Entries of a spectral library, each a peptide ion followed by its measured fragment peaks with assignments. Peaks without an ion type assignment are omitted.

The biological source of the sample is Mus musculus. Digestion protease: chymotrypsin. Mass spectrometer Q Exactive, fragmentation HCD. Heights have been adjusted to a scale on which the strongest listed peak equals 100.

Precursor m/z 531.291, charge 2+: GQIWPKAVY
136.075	33	immonium Y
159.090	17	immonium W
169.060	36	b2-17
182.081	36	y1
186.087	100	b2
226.154	37	PK internal
272.174	6	IW-28 internal
284.137	4	WP internal
297.190	19	PKA internal
299.171	19	b3
300.170	17	IW internal
396.257	33	PKAV internal
412.233	5	WPK internal
480.278	6	y4
483.270	7	WPKA internal
485.247	9	b4
577.334	55	y5
763.411	25	y6
781.439	19	b7
Match confidence: 0.99